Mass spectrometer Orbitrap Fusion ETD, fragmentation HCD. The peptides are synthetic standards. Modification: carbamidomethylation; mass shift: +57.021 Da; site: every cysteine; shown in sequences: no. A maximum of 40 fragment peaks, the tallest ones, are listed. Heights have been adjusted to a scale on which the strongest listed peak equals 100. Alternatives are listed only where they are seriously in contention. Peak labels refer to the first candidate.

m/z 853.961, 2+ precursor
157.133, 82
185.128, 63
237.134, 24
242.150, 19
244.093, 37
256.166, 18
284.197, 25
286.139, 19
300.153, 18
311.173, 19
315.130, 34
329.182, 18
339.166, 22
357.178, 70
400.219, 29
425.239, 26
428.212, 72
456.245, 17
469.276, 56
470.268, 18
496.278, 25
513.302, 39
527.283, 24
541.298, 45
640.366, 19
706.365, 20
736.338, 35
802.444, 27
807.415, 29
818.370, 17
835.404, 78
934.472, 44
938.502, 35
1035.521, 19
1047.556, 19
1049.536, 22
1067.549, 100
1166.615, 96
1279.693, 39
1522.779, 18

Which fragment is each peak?
469.276 (y4), 938.502 (y8), 1067.549 (y9), 1166.615 (y10), 1279.693 (y11), 1522.779 (y14), 185.128 (b2), 242.150 (b3), 357.178 (b4), 428.212 (b5), 541.298 (b6), 640.366 (b7), 1049.536 (y9-H2O), 339.166 (b4-H2O), 157.133 (a2), 329.182 (a4), 400.219 (a5), 513.302 (a6), 237.134 (internal HV), 244.093 (internal EN), 284.197 (internal ALV), 286.139 (internal LGD), 300.153 (internal DAL), 456.245 (internal LVEN)

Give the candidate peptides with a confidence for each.
ALGDALVENNQLHVTL
Chance of being right: 0.99

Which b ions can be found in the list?
b2, b3, b4, b5, b6 and b7.

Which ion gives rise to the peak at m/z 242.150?
The peak at m/z 242.150 is assigned to b3, which represents the first 3 residues (ALG), charge 1+.

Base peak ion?
The peak at m/z 1067.549 belongs to y9, i.e. the last 9 residues (ENNQLHVTL), charge 1+.

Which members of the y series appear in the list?
y4, y8, y9, y10, y11 and y14.